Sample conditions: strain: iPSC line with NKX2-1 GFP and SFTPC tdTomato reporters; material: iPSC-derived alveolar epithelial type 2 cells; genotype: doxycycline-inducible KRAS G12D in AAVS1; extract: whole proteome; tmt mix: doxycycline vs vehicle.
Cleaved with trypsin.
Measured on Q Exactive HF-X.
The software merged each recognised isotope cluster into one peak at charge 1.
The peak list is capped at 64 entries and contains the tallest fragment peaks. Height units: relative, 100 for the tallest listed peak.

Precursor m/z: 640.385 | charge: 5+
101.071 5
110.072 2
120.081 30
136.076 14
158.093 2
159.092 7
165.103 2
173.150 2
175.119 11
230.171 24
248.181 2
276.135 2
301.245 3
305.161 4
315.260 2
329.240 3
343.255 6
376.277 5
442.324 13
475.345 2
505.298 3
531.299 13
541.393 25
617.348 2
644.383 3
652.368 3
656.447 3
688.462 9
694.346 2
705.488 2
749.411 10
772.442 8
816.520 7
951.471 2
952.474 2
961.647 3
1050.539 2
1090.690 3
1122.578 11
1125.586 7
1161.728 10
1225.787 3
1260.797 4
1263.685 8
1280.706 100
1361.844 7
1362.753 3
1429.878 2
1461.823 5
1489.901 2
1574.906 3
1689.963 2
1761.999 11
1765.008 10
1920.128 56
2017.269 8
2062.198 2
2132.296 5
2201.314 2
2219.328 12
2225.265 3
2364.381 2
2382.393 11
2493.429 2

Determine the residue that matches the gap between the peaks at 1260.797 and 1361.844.
The gap is 101.047, which matches threonine (T), residue mass 101.048.

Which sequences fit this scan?
1) [TMT6plex]-IVVFQYSDGK[TMT6plex]LQTVAEK[TMT6plex]EVK[TMT6plex], probability 99%

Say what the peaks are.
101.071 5 immonium Q
110.072 2 ?
120.081 30 immonium F
136.076 14 immonium Y
158.093 2 ?
159.092 7 ?
165.103 2 ?
173.150 2 ?
175.119 11 ?
230.171 24 intact tag
248.181 2 ?
276.135 2 internal FQ
301.245 3 ?
305.161 4 ?
315.260 2 a1
329.240 3 ?
343.255 6 b1
376.277 5 y1
442.324 13 b2
475.345 2 y2
505.298 3 ?
531.299 13 ?
541.393 25 b3
617.348 2 internal SDGK[TMT6plex]
644.383 3 ?
652.368 3 ?
656.447 3 ?
688.462 9 b4
694.346 2 ?
705.488 2 ?
749.411 10 ?
772.442 8 ?
816.520 7 b5
951.471 2 ?
952.474 2 ?
961.647 3 y4
1050.539 2 ?
1090.690 3 y5
1122.578 11 ?
1125.586 7 ?
1161.728 10 y6
1225.787 3 ?
1260.797 4 y7
1263.685 8 ?
1280.706 100 ?
1361.844 7 y8
1362.753 3 ?
1429.878 2 ?
1461.823 5 ?
1489.901 2 y9
1574.906 3 ?
1689.963 2 ?
1761.999 11 ?
1765.008 10 ?
1920.128 56 ?
2017.269 8 y12
2062.198 2 ?
2132.296 5 y13
2201.314 2 y14-H2O
2219.328 12 y14
2225.265 3 ?
2364.381 2 y15-H2O
2382.393 11 y15
2493.429 2 y16-NH3

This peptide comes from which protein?
DNA damage-binding protein 1 (DDB1, Q16531), residues 848 to 867.

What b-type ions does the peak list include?
b1, b2, b3, b4 and b5.

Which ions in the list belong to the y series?
y1, y2, y4, y5, y6, y7, y8, y9, y12, y13, y14 and y15.

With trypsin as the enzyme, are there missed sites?
2 skipped, after K10 and K17.